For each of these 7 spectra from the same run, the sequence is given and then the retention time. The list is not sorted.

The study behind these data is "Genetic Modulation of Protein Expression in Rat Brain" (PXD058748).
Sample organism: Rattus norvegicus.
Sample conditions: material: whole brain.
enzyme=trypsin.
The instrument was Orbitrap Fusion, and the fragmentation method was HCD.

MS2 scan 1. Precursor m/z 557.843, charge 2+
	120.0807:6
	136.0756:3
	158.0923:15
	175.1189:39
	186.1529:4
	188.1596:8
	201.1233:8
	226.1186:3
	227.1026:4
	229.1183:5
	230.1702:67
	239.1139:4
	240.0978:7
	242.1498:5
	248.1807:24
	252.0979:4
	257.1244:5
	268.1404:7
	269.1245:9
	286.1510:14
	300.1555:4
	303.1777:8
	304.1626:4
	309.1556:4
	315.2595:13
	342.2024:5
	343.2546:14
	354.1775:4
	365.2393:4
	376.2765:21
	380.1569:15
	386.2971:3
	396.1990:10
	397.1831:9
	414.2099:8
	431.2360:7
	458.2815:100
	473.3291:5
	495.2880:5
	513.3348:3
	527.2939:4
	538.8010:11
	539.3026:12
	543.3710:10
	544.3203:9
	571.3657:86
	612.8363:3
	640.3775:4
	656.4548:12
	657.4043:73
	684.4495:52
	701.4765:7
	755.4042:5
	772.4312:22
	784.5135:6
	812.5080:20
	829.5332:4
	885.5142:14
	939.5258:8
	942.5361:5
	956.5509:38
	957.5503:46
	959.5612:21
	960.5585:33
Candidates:
* (tmt)-LDLLQQR (very strong)
Annotated peaks:
	120.0807:6 = none
	136.0756:3 = none
	158.0923:15 = y1-NH3
	175.1189:39 = y1
	186.1529:4 = none
	188.1596:8 = none
	201.1233:8 = int. DL-CO
	226.1186:3 = none
	227.1026:4 = none
	229.1183:5 = int. DL
	230.1702:67 = cleaved tag
	239.1139:4 = none
	240.0978:7 = none
	242.1498:5 = int. LQ
	248.1807:24 = none
	252.0979:4 = none
	257.1244:5 = int. QQ
	268.1404:7 = none
	269.1245:9 = none
	286.1510:14 = y2-NH3
	300.1555:4 = none
	303.1777:8 = y2
	304.1626:4 = none
	309.1556:4 = none
	315.2595:13 = a1
	342.2024:5 = int. DLL
	343.2546:14 = b1
	354.1775:4 = none
	365.2393:4 = none
	376.2765:21 = none
	380.1569:15 = none
	386.2971:3 = none
	396.1990:10 = none
	397.1831:9 = none
	414.2099:8 = y3-NH3
	431.2360:7 = y3
	458.2815:100 = b2
	473.3291:5 = none
	495.2880:5 = none
	513.3348:3 = none
	527.2939:4 = y4-NH3
	538.8010:11 = none
	539.3026:12 = none
	543.3710:10 = a3
	544.3203:9 = y4
	571.3657:86 = b3
	612.8363:3 = none
	640.3775:4 = y5-NH3
	656.4548:12 = a4
	657.4043:73 = y5
	684.4495:52 = b4
	701.4765:7 = none
	755.4042:5 = y6-NH3
	772.4312:22 = y6
	784.5135:6 = a5
	812.5080:20 = b5
	829.5332:4 = none
	885.5142:14 = none
	939.5258:8 = none
	942.5361:5 = none
	956.5509:38 = none
	957.5503:46 = none
	959.5612:21 = none
	960.5585:33 = none
tR = 35.9 min

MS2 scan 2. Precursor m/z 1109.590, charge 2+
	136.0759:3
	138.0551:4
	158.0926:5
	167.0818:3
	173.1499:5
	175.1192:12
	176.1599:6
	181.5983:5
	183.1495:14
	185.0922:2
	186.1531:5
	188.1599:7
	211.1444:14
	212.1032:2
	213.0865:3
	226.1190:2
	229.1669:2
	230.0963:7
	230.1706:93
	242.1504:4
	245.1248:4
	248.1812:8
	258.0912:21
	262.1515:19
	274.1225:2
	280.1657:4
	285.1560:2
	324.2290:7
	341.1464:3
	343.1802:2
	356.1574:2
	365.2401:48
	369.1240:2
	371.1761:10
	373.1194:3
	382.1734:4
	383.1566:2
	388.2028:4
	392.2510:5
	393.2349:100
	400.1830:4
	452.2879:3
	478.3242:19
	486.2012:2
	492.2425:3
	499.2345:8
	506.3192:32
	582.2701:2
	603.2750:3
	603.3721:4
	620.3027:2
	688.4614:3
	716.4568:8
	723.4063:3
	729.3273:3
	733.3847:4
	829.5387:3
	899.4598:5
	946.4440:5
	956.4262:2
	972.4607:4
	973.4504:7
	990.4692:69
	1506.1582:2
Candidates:
* (tmt)-YIPLIQGVDPC(cam)LQTESR (very strong)
Annotated peaks:
	136.0759:3 = immonium Y
	138.0551:4 = none
	158.0926:5 = y1-NH3
	167.0818:3 = none
	173.1499:5 = none
	175.1192:12 = y1
	176.1599:6 = none
	181.5983:5 = none
	183.1495:14 = int. IP-CO
	185.0922:2 = int. DP-CO
	186.1531:5 = none
	188.1599:7 = none
	211.1444:14 = int. IP
	212.1032:2 = none
	213.0865:3 = int. DP
	226.1190:2 = none
	229.1669:2 = none
	230.0963:7 = int. PC(cam)-CO
	230.1706:93 = cleaved tag
	242.1504:4 = int. IQ
	245.1248:4 = y2-NH3
	248.1812:8 = none
	258.0912:21 = int. PC(cam)
	262.1515:19 = y2
	274.1225:2 = int. C(cam)L
	280.1657:4 = none
	285.1560:2 = int. QGV
	324.2290:7 = int. IPL
	341.1464:3 = none
	343.1802:2 = none
	356.1574:2 = none
	365.2401:48 = a1
	369.1240:2 = none
	371.1761:10 = int. PC(cam)L
	373.1194:3 = int. DPC(cam)
	382.1734:4 = none
	383.1566:2 = none
	388.2028:4 = none
	392.2510:5 = none
	393.2349:100 = b1
	400.1830:4 = int. QGVD
	452.2879:3 = int. PLIQ
	478.3242:19 = a2
	486.2012:2 = int. DPC(cam)L
	492.2425:3 = y4
	499.2345:8 = int. PC(cam)LQ
	506.3192:32 = b2
	582.2701:2 = none
	603.2750:3 = y5-NH3
	603.3721:4 = b3
	620.3027:2 = y5
	688.4614:3 = a4
	716.4568:8 = b4
	723.4063:3 = none
	729.3273:3 = int. PC(cam)LQTE
	733.3847:4 = y6
	829.5387:3 = b5
	899.4598:5 = none
	946.4440:5 = none
	956.4262:2 = none
	972.4607:4 = y8-H2O
	973.4504:7 = y8-NH3
	990.4692:69 = y8
	1506.1582:2 = none
tR = 52.0 min

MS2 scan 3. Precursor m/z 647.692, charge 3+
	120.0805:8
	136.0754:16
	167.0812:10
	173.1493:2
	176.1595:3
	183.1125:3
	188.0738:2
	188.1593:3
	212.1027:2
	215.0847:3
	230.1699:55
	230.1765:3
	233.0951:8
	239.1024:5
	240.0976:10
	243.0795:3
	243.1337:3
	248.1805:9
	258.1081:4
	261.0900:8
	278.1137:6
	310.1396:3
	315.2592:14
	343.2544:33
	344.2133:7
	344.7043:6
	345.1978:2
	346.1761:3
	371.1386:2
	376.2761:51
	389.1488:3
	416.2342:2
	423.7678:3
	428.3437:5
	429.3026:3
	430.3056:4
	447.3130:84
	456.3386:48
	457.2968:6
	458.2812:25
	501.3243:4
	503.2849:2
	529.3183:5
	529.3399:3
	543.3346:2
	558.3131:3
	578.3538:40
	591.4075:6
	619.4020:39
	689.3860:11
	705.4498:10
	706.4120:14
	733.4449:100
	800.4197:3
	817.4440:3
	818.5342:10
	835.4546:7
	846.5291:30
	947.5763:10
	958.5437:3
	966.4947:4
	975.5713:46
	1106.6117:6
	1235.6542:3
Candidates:
* (tmt)-LLYNLEMEQMAK(tmt) (very strong)
Annotated peaks:
	120.0805:8 = none
	136.0754:16 = immonium Y
	167.0812:10 = none
	173.1493:2 = none
	176.1595:3 = none
	183.1125:3 = none
	188.0738:2 = none
	188.1593:3 = none
	212.1027:2 = none
	215.0847:3 = none
	230.1699:55 = cleaved tag
	230.1765:3 = none
	233.0951:8 = int. EM-CO
	239.1024:5 = none
	240.0976:10 = int. EQ-H2O
	243.0795:3 = int. EM-H2O
	243.1337:3 = int. LE
	248.1805:9 = none
	258.1081:4 = int. EQ
	261.0900:8 = int. EM
	278.1137:6 = int. YN
	310.1396:3 = none
	315.2592:14 = a1
	343.2544:33 = b1
	344.2133:7 = none
	344.7043:6 = none
	345.1978:2 = y4-NH3^2
	346.1761:3 = none
	371.1386:2 = int. MEQ-H2O
	376.2761:51 = y1
	389.1488:3 = int. MEQ
	416.2342:2 = none
	423.7678:3 = none
	428.3437:5 = a2
	429.3026:3 = y2-H2O
	430.3056:4 = none
	447.3130:84 = y2
	456.3386:48 = b2
	457.2968:6 = none
	458.2812:25 = none
	501.3243:4 = none
	503.2849:2 = none
	529.3183:5 = none
	529.3399:3 = none
	543.3346:2 = none
	558.3131:3 = none
	578.3538:40 = y3
	591.4075:6 = a3
	619.4020:39 = b3
	689.3860:11 = y4-NH3
	705.4498:10 = a4
	706.4120:14 = y4
	733.4449:100 = b4
	800.4197:3 = none
	817.4440:3 = y5-H2O
	818.5342:10 = a5
	835.4546:7 = y5
	846.5291:30 = b5
	947.5763:10 = a6
	958.5437:3 = b6-NH3
	966.4947:4 = y6
	975.5713:46 = b6
	1106.6117:6 = b7
	1235.6542:3 = b8
tR = 52.5 min

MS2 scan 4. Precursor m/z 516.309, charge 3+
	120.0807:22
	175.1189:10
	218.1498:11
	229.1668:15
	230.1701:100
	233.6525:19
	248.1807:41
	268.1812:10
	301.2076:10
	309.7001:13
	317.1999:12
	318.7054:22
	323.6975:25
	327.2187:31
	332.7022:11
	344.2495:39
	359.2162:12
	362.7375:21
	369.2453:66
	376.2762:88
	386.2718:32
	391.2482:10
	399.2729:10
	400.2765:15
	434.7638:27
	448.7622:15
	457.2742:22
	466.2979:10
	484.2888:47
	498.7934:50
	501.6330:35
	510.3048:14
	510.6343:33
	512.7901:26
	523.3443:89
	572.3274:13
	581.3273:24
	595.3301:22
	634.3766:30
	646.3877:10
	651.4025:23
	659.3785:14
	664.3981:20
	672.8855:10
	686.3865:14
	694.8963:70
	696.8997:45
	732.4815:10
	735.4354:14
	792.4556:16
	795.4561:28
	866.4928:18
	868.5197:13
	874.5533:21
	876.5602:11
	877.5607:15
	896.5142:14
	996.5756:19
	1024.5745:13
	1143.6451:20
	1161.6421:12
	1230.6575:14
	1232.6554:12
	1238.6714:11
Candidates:
* (tmt)-RPPTAGSQFK(tmt) (very strong)
Annotated peaks:
	120.0807:22 = immonium F
	175.1189:10 = none
	218.1498:11 = none
	229.1668:15 = none
	230.1701:100 = cleaved tag
	233.6525:19 = b2-NH3^2
	248.1807:41 = none
	268.1812:10 = none
	301.2076:10 = none
	309.7001:13 = none
	317.1999:12 = none
	318.7054:22 = none
	323.6975:25 = none
	327.2187:31 = none
	332.7022:11 = b4-NH3^2
	344.2495:39 = none
	359.2162:12 = none
	362.7375:21 = none
	369.2453:66 = none
	376.2762:88 = y1
	386.2718:32 = b1
	391.2482:10 = none
	399.2729:10 = none
	400.2765:15 = none
	434.7638:27 = none
	448.7622:15 = b7^2
	457.2742:22 = none
	466.2979:10 = b2-NH3
	484.2888:47 = none
	498.7934:50 = none
	501.6330:35 = none
	510.3048:14 = p-H2O^3
	510.6343:33 = p-NH3^3
	512.7901:26 = b8^2
	523.3443:89 = y2
	572.3274:13 = y9-H2O^2
	581.3273:24 = y9^2
	595.3301:22 = none
	634.3766:30 = y3-NH3
	646.3877:10 = none
	651.4025:23 = y3
	659.3785:14 = none
	664.3981:20 = b4-NH3
	672.8855:10 = none
	686.3865:14 = none
	694.8963:70 = none
	696.8997:45 = none
	732.4815:10 = none
	735.4354:14 = b5-NH3
	792.4556:16 = b6-NH3
	795.4561:28 = y5
	866.4928:18 = y6
	868.5197:13 = a7
	874.5533:21 = none
	876.5602:11 = none
	877.5607:15 = none
	896.5142:14 = b7
	996.5756:19 = a8
	1024.5745:13 = b8
	1143.6451:20 = y9-H2O
	1161.6421:12 = y9
	1230.6575:14 = none
	1232.6554:12 = none
	1238.6714:11 = none
tR = 17.0 min

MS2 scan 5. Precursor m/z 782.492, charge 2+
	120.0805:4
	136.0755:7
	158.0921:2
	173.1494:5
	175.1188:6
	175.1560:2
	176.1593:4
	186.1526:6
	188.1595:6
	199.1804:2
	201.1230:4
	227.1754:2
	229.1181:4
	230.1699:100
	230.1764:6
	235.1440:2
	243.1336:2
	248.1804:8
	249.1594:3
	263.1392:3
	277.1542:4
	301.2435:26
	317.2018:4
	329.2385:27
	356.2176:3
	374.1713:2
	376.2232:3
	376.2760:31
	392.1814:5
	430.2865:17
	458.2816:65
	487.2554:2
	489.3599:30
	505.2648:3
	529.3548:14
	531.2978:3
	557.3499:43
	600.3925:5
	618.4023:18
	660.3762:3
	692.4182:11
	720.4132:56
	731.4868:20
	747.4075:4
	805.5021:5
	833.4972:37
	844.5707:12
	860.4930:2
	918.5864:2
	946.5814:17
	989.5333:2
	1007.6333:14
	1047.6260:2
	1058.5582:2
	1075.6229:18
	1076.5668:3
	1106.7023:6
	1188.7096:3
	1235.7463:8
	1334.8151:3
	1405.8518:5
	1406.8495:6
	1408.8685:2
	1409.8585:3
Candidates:
* (tmt)-VEVYLLELK(tmt) (very strong)
Annotated peaks:
	120.0805:4 = none
	136.0755:7 = immonium Y
	158.0921:2 = none
	173.1494:5 = none
	175.1188:6 = none
	175.1560:2 = none
	176.1593:4 = none
	186.1526:6 = none
	188.1595:6 = none
	199.1804:2 = int. LL-CO
	201.1230:4 = int. EV-CO
	227.1754:2 = int. LL
	229.1181:4 = int. EV
	230.1699:100 = cleaved tag
	230.1764:6 = none
	235.1440:2 = int. VY-CO
	243.1336:2 = int. LE
	248.1804:8 = none
	249.1594:3 = int. YL-CO
	263.1392:3 = int. VY
	277.1542:4 = int. YL
	301.2435:26 = a1
	317.2018:4 = none
	329.2385:27 = b1
	356.2176:3 = int. LLE
	374.1713:2 = int. EVY-H2O
	376.2232:3 = int. VYL
	376.2760:31 = y1
	392.1814:5 = int. EVY
	430.2865:17 = a2
	458.2816:65 = b2
	487.2554:2 = none
	489.3599:30 = y2
	505.2648:3 = int. EVYL
	529.3548:14 = a3
	531.2978:3 = none
	557.3499:43 = b3
	600.3925:5 = y3-H2O
	618.4023:18 = y3
	660.3762:3 = none
	692.4182:11 = a4
	720.4132:56 = b4
	731.4868:20 = y4
	747.4075:4 = none
	805.5021:5 = a5
	833.4972:37 = b5
	844.5707:12 = y5
	860.4930:2 = none
	918.5864:2 = a6
	946.5814:17 = b6
	989.5333:2 = none
	1007.6333:14 = y6
	1047.6260:2 = a7
	1058.5582:2 = none
	1075.6229:18 = b7
	1076.5668:3 = none
	1106.7023:6 = y7
	1188.7096:3 = b8
	1235.7463:8 = y8
	1334.8151:3 = none
	1405.8518:5 = none
	1406.8495:6 = none
	1408.8685:2 = none
	1409.8585:3 = none
tR = 57.1 min

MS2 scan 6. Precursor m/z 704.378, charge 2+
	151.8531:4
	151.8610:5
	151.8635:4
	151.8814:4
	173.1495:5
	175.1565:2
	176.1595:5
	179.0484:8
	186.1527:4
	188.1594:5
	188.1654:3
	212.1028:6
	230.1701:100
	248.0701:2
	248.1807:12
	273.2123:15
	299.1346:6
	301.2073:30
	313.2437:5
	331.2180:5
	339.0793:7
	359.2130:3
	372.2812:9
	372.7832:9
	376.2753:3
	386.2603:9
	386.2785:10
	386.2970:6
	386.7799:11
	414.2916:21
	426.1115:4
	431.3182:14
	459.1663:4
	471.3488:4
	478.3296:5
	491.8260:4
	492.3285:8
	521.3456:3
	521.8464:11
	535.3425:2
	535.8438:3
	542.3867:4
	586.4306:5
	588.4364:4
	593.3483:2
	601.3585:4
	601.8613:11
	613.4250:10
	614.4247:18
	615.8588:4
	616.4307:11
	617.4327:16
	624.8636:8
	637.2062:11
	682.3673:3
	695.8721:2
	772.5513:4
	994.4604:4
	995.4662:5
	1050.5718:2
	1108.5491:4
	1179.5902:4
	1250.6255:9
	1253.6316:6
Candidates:
* (tmt)-ALK(tmt)PNSC(cam)C(cam) (very strong)
Annotated peaks:
	151.8531:4 = none
	151.8610:5 = none
	151.8635:4 = none
	151.8814:4 = none
	173.1495:5 = none
	175.1565:2 = none
	176.1595:5 = none
	179.0484:8 = y1
	186.1527:4 = none
	188.1594:5 = none
	188.1654:3 = none
	212.1028:6 = none
	230.1701:100 = cleaved tag
	248.0701:2 = none
	248.1807:12 = none
	273.2123:15 = a1
	299.1346:6 = int. PNS
	301.2073:30 = b1
	313.2437:5 = none
	331.2180:5 = none
	339.0793:7 = y2
	359.2130:3 = none
	372.2812:9 = none
	372.7832:9 = none
	376.2753:3 = none
	386.2603:9 = none
	386.2785:10 = none
	386.2970:6 = a2
	386.7799:11 = none
	414.2916:21 = b2
	426.1115:4 = y3
	431.3182:14 = none
	459.1663:4 = int. PNSC(cam)
	471.3488:4 = none
	478.3296:5 = none
	491.8260:4 = b5^2
	492.3285:8 = none
	521.3456:3 = none
	521.8464:11 = none
	535.3425:2 = b6^2
	535.8438:3 = none
	542.3867:4 = none
	586.4306:5 = none
	588.4364:4 = none
	593.3483:2 = none
	601.3585:4 = none
	601.8613:11 = none
	613.4250:10 = none
	614.4247:18 = none
	615.8588:4 = none
	616.4307:11 = none
	617.4327:16 = none
	624.8636:8 = none
	637.2062:11 = y5
	682.3673:3 = none
	695.8721:2 = none
	772.5513:4 = none
	994.4604:4 = y6
	995.4662:5 = none
	1050.5718:2 = none
	1108.5491:4 = none
	1179.5902:4 = none
	1250.6255:9 = none
	1253.6316:6 = none
tR = 17.9 min

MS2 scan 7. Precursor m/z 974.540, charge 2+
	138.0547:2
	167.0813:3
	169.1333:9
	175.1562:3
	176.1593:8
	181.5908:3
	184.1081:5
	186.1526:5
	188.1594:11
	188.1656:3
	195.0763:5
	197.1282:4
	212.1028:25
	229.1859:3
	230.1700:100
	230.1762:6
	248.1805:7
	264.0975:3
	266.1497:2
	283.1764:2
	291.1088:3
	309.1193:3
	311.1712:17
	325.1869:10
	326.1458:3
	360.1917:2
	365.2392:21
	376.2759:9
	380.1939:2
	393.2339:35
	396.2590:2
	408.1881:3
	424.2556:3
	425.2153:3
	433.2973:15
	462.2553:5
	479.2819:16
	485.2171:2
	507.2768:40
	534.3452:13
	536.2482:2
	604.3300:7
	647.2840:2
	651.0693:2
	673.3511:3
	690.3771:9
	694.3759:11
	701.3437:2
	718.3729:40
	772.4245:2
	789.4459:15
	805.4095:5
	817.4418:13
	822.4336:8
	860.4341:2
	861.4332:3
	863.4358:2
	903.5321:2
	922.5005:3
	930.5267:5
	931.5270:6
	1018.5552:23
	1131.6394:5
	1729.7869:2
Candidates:
* (tmt)-YNPNVLPVQC(cam)TGK(tmt) (very strong)
Annotated peaks:
	138.0547:2 = none
	167.0813:3 = none
	169.1333:9 = int. PV-CO
	175.1562:3 = none
	176.1593:8 = none
	181.5908:3 = none
	184.1081:5 = int. NP-CO
	186.1526:5 = none
	188.1594:11 = none
	188.1656:3 = none
	195.0763:5 = none
	197.1282:4 = int. PV
	212.1028:25 = int. NP
	229.1859:3 = none
	230.1700:100 = cleaved tag
	230.1762:6 = none
	248.1805:7 = none
	264.0975:3 = none
	266.1497:2 = none
	283.1764:2 = none
	291.1088:3 = none
	309.1193:3 = none
	311.1712:17 = int. PNV
	325.1869:10 = int. PVQ
	326.1458:3 = int. NPN
	360.1917:2 = none
	365.2392:21 = a1
	376.2759:9 = y1
	380.1939:2 = none
	393.2339:35 = b1
	396.2590:2 = none
	408.1881:3 = none
	424.2556:3 = int. PNVL
	425.2153:3 = int. NPNV
	433.2973:15 = y2
	462.2553:5 = none
	479.2819:16 = a2
	485.2171:2 = int. PVQC(cam)
	507.2768:40 = b2
	534.3452:13 = y3
	536.2482:2 = none
	604.3300:7 = b3
	647.2840:2 = none
	651.0693:2 = none
	673.3511:3 = none
	690.3771:9 = a4
	694.3759:11 = y4
	701.3437:2 = b4-NH3
	718.3729:40 = b4
	772.4245:2 = none
	789.4459:15 = a5
	805.4095:5 = y5-NH3
	817.4418:13 = b5
	822.4336:8 = y5
	860.4341:2 = none
	861.4332:3 = none
	863.4358:2 = none
	903.5321:2 = none
	922.5005:3 = none
	930.5267:5 = b6
	931.5270:6 = b6 M+1
	1018.5552:23 = y7
	1131.6394:5 = y8
	1729.7869:2 = none
tR = 33.1 min